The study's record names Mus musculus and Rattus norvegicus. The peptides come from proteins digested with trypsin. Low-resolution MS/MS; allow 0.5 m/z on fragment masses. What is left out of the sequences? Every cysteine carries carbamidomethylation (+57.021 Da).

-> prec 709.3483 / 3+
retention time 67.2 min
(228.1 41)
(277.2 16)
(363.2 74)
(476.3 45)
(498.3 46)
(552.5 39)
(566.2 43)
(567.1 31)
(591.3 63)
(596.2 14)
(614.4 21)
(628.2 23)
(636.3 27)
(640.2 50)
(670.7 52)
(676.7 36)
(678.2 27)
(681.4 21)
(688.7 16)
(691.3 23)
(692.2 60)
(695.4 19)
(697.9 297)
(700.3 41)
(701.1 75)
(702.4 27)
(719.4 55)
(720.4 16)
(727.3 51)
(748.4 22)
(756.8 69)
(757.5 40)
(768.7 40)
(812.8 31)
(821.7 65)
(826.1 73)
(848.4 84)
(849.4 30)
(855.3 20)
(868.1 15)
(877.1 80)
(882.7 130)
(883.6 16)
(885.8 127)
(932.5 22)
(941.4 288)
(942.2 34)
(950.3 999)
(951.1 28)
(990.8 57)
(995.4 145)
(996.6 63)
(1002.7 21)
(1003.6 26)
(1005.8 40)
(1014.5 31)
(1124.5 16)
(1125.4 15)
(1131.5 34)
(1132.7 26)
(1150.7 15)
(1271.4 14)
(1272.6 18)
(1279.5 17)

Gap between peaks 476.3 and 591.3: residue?
The gap is 115.0, which matches aspartate (D), residue mass 115.0.

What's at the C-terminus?
Lysine, symbol K.

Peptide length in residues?
A total of 17 residues.

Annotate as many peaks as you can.
228.1 (b(2)), 363.2 (y(3)), 476.3 (y(4)), 498.3 (y(8)²⁺), 566.2 (b(9)²⁺), 591.3 (y(5)), 614.4 (b(5)), 636.3 (y(10)²⁺), 691.3 (y(11)-H2O²⁺), 700.3 (y(11)²⁺), 702.4 (y(6)-NH3), 719.4 (y(6)), 720.4 (y(6)+i), 727.3 (b(6)), 826.1 (b(13)²⁺), 848.4 (y(7)), 849.4 (y(7)+i), 855.3 (b(7)), 877.1 (y(14)-NH3²⁺), 882.7 (b(14)²⁺), 885.8 (y(14)²⁺), 941.4 (y(15)-NH3²⁺ or y(15)-H2O²⁺), 950.3 (y(15)²⁺), 995.4 (y(8)), 996.6 (y(8)+i), 1124.5 (y(9)), 1125.4 (y(9)+i), 1131.5 (b(9)), 1132.7 (b(9)+i)

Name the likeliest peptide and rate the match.
  VQEQELKFEFEQDLSEK [99%]

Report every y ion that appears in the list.
y3, y4, y5, y6, y7, y8, y9, y10, y11, y14 and y15.

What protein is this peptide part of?
MICOS complex subunit Mic60 (Immt, Q3KR86, Rattus norvegicus), residues 452 to 468.

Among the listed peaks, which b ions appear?
b2, b5, b6, b7, b9, b13 and b14.